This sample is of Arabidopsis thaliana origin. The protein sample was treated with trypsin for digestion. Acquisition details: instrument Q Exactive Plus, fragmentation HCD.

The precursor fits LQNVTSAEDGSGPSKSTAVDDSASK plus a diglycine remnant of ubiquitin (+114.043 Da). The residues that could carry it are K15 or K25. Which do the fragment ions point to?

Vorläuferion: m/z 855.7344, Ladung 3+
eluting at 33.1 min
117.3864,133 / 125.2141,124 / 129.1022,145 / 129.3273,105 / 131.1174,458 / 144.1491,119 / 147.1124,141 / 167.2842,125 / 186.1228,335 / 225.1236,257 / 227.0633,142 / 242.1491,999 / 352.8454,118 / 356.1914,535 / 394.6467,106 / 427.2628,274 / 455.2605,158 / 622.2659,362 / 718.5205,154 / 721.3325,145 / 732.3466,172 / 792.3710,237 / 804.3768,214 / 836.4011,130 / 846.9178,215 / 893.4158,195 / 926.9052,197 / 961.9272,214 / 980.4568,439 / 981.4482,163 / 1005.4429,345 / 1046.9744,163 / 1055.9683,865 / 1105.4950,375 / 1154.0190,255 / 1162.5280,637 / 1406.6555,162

Putting the modification on K15 matches y6 at 622.2659, y8 at 792.3710 and y10 at 980.4568; putting it on K25 does not. Position of the modification: K15. Written out: LQNVTSAEDGSGPSK[+114.0429]STAVDDSASK.

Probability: 99%
Peaks accounted for: 242.1491 -> b2, 1055.9683 -> y21^2, 1162.5280 -> y23^2, 356.1914 -> b3, 980.4568 -> y10, 1105.4950 -> y22^2, 622.2659 -> y6, 1005.4429 -> y20^2, 427.2628 -> a4, 225.1236 -> b2-NH3, 1154.0190 -> y23-NH3^2, 792.3710 -> y8, 804.3768 -> y16^2, 961.9272 -> y19^2, 893.4158 -> y9, 732.3466 -> y14^2, 1046.9744 -> y21-H2O^2, 455.2605 -> b4, 721.3325 -> y7, 129.1022 -> y1-H2O, 147.1124 -> y1